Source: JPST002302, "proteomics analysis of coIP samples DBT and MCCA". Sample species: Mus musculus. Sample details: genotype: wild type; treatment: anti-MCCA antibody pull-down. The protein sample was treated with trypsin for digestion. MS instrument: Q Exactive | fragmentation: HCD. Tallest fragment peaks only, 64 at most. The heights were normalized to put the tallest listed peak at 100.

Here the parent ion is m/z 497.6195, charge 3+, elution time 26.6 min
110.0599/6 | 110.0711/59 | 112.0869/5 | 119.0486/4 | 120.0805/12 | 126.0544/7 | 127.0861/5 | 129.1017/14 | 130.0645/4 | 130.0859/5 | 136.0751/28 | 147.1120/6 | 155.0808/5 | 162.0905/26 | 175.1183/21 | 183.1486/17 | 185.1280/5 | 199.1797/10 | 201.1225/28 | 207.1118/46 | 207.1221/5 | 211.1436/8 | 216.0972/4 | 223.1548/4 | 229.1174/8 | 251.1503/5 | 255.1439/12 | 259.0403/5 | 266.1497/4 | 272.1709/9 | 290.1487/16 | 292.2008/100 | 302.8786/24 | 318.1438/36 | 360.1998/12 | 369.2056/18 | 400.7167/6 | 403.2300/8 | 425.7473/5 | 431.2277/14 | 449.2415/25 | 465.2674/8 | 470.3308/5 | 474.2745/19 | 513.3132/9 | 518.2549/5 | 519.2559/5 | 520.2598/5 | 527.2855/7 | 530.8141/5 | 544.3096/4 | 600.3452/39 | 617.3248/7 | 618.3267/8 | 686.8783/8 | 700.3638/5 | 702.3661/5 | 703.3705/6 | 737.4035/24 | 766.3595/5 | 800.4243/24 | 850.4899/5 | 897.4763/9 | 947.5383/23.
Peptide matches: {"[Delta:H(2)C(2)]-YQILPLHSQIPR": "80%"}
Measured neutral mass: 1489.837 Da
Peak annotations: imm. H = 110.0711 | imm. R-NH3 = 112.0869 | imm. Y = 136.0751 | a1 = 162.0905 | y1 = 175.1183 | int(LP-CO) = 183.1486 | int(LP) = 211.1436 | int(SQ) = 216.0972 | int(LH-CO) = 223.1548 | int(LH) = 251.1503 | y2-NH3 = 255.1439 | y2 = 272.1709 | a2 = 290.1487 | b2 = 318.1438 | y6-H2O++ = 360.1998 | y6++ = 369.2056 | a3 = 403.2300 | y7++ = 425.7473 | b3 = 431.2277 | y8-H2O++ = 465.2674 | y8++ = 474.2745 | y4 = 513.3132 | b4-NH3 = 527.2855 | y9++ = 530.8141 | b4 = 544.3096 | y5 = 600.3452 | y6 = 737.4035 | y7 = 850.4899 | y8 = 947.5383